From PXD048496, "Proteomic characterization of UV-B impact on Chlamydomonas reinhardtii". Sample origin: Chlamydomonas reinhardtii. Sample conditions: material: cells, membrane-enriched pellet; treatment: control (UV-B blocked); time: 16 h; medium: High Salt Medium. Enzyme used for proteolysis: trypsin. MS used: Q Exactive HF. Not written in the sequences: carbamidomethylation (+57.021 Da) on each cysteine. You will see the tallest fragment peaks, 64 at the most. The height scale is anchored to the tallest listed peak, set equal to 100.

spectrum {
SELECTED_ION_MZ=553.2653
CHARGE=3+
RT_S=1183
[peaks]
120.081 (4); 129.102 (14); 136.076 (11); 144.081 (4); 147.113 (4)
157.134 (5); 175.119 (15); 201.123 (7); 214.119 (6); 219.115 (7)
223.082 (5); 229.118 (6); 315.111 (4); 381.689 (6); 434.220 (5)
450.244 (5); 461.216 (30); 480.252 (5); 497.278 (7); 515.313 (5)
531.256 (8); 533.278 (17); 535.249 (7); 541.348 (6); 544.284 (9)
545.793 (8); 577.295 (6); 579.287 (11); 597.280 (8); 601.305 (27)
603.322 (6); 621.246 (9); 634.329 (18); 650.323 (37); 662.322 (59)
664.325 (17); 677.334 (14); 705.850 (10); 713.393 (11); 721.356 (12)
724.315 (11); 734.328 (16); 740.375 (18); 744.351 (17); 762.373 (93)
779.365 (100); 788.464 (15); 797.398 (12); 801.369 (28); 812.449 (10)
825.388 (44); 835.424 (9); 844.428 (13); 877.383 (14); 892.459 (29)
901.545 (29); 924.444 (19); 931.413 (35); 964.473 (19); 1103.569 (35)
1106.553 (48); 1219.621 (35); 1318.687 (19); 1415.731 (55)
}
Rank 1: RYVNEYVLCPGCK (firm)
Formula: C72H112N20O21S2
Theoretical neutral mass: 1656.7752 Da
Precursor mass error: -0.7 ppm
Share of listed intensity explained: 20%
Backbone bonds with an ion: 7 of 12
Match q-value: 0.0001
From protein: Eukaryotic translation initiation factor 2 subunit beta (CHLRE_12g531550v5, A0A2K3D4U8)
Position in protein: 217-229
Measured neutral mass: 1656.774 Da
Peak identities:
mz,ion
129.102,y1-H2O
136.076,immonium Y
147.113,y1
461.216,y4
533.278,b4
621.246,y5
634.329,a5
662.322,b5
734.328,y6
825.388,b6
924.444,b7